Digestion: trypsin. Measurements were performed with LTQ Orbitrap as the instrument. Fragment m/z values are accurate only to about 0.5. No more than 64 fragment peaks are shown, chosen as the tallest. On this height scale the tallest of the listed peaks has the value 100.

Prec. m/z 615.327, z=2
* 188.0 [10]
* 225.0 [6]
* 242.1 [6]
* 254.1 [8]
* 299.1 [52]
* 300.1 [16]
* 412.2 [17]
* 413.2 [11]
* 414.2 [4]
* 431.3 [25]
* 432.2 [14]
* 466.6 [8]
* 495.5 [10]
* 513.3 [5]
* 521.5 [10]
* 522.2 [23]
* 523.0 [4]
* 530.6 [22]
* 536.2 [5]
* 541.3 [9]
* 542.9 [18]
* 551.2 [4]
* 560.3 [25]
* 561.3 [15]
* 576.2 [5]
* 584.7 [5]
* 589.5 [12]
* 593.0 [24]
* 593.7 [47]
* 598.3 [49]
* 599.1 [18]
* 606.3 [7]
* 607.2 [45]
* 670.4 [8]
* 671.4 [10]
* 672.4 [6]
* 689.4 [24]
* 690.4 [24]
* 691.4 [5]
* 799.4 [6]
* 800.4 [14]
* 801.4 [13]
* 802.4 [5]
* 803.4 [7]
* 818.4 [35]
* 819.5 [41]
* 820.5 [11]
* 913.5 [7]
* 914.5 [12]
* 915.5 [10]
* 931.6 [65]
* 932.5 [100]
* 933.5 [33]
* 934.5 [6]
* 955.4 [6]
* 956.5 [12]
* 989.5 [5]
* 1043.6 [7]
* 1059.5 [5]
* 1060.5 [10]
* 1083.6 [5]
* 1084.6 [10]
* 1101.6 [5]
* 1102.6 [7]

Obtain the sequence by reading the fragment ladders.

The precursor at m/z 615.327 with charge 2+ has a neutral mass of 1228.639 Da.

We read the y series from the C-terminus, starting from water plus a proton (19.018):
y? 431.3: +412.3 = a gap of unknown composition
y? 560.3: +129.0 = E
y? 689.4: +129.1 = E
y? 818.4: +129.0 = E
y? 931.6: +113.2 = L/I
y? 1059.5: +127.9 = K/Q
MH+ exceeds the last y ion by 170.1, corresponding to L/I with the terminal +57.02

Beginning at a proton (1.007), read the b ions from the N-terminus:
b? 299.1: +298.1 = a gap of unknown composition
b? 412.2: +113.1 = L/I
b? 541.3: +129.1 = E
b? 670.4: +129.1 = E
b? 799.4: +129.0 = E
b? 955.4: +156.0 = R
b? 1083.6: +128.2 = K/Q
Delta (MH+ - H2O - last b): 128.0 = K/Q

The assignment is [Carbamidomethyl]-LQLEEERQK, and calculation gives its mass as 1228.641 Da. The masses do not tell L from I or K from Q, so that choice is not read from the ladders.

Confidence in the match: 0.85
Peak annotations:
m/z 431.3: y3 +RQK
m/z 560.3: y4 +E
m/z 689.4: y5 +E
m/z 818.4: y6 +E
m/z 931.6: y7 +L
m/z 1059.5: y8 +Q
m/z 530.6: y8²⁺
m/z 299.1: b2 +[Carbamidomethyl]-LQ
m/z 412.2: b3 +L
m/z 541.3: b4 +E
m/z 670.4: b5 +E
m/z 799.4: b6 +E
m/z 955.4: b7 +R
m/z 1083.6: b8 +Q
m/z 671.4: y5-H2O
m/z 800.4: y6-H2O
m/z 913.5: y7-H2O
m/z 914.5: y7-NH3
m/z 513.3: a4
m/z 606.3: prec-H2O²⁺
m/z 607.2: prec-NH3²⁺